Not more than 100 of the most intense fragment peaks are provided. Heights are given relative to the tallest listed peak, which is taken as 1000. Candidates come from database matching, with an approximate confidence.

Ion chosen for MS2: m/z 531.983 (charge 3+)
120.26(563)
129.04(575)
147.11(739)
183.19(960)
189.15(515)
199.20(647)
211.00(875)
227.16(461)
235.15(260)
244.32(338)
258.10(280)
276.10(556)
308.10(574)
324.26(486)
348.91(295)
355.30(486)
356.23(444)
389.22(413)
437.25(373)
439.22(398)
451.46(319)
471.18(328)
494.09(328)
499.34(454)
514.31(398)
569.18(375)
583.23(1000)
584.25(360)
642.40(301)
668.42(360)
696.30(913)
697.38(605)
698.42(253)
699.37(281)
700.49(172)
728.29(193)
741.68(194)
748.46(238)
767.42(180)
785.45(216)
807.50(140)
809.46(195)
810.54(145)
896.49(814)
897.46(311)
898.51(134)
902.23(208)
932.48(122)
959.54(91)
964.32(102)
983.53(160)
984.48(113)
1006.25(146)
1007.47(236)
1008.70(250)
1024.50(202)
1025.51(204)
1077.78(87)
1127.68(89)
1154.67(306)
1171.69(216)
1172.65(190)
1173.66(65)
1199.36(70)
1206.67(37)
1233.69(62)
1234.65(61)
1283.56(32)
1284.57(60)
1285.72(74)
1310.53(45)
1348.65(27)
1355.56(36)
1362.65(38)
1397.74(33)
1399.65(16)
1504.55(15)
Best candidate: VPLIFQSLIGHIEK
Probability correct: 99%
Modified residues: none
Formula: C76H124N18O19
Measured neutral mass: 1592.927 Da
Ions assigned: 129.04 -> y1-18 | 147.11 -> y1 | 258.10 -> y2-18 | 276.10 -> y2 | 348.91 -> y6^2+ | 389.22 -> y3 | 583.23 -> y5 | 584.25 -> y5 isotope | 696.30 -> y6 | 699.37 -> y12^2+ | 767.42 -> b7-18 | 785.45 -> b7 | 809.46 -> y7 | 896.49 -> y8 | 897.46 -> y8 isotope | 1007.47 -> y9-17 | 1024.50 -> y9 | 1171.69 -> y10 | 1172.65 -> y10 isotope | 1284.57 -> y11 | 1397.74 -> y12

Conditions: Source species: Xenopus laevis. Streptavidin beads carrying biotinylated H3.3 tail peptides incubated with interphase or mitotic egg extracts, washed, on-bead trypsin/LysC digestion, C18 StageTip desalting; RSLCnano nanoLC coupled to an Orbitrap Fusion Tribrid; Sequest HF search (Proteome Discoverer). Sample conditions: material: egg extract; extract: biotinylated H3.3 N-terminal tail peptide pull-down, streptavidin beads. Cleaved with trypsin. Peptide fragmentation: HCD. Expect fragment mass errors of up to 0.5 m/z.